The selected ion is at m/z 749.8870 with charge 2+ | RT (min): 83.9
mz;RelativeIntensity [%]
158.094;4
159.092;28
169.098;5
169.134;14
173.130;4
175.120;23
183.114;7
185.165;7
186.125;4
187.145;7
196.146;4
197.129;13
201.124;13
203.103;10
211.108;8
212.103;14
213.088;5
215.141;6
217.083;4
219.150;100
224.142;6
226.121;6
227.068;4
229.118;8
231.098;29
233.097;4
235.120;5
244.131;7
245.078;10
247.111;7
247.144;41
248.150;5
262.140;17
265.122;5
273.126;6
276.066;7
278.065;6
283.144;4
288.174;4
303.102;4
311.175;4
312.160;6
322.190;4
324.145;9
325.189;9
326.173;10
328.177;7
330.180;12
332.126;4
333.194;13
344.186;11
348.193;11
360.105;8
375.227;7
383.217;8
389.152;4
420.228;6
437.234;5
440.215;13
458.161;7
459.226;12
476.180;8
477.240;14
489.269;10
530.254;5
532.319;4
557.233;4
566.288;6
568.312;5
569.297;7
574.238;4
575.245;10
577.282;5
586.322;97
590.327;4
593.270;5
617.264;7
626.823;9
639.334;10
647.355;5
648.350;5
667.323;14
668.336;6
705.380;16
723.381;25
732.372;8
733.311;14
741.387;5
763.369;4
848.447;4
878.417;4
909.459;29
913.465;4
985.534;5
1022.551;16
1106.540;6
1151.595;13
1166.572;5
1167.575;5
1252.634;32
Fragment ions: 262.140 = y2 +DK | 375.227 = y3 +I | 489.269 = y4 +N | 586.322 = y5 +P | 723.381 = y6 +H | 909.459 = y7 +W | 1022.551 = y8 +I | 1151.595 = y9 +E | 1252.634 = y10 +T | 626.823 = y10(2+) | 247.144 = b2 +FV | 348.193 = b3 +T | 477.240 = b4 +E | 590.327 = b5 +I | 913.465 = b7 +WH | 244.131 = y2-H2O | 568.312 = y5-H2O | 569.297 = y5-NH3 | 705.380 = y6-H2O | 330.180 = b3-H2O | 459.226 = b4-H2O | 1106.540 = b9-H2O | 219.150 = a2 | 741.387 = parent-NH3(2+) | 173.130 = internal-VT-CO | 183.114 = internal-VT-H2O | 201.124 = internal-VT | 203.103 = internal-TE-CO | 212.103 = internal-PN | 213.088 = internal-TE-H2O | 229.118 = internal-ID | 231.098 = internal-TE | 235.120 = internal-HP | 324.145 = internal-WH | 325.189 = internal-PNI | 326.173 = internal-TEI-H2O | 344.186 = internal-TEI | 437.234 = internal-IWH | 440.215 = internal-PNID | 159.092 = W immonium
Best match: FVTEIWHPNIDK
Match probability: 0.99
Calculated monoisotopic mass: 1497.7616 Da
Precursor mass error: -1.4 ppm
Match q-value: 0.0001
Organism: Bombyx mori
Order taken from the database: F1-V2, D11-K12

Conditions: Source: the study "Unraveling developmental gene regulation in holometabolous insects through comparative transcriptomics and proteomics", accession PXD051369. The sample derives from Bombyx mori. Sample conditions: material: whole animal; time: egg, freshly laid (white); stage: egg. Digestion of the proteins employed trypsin. The instrument in this experiment was Orbitrap Exploris 480; ions were fragmented by HCD.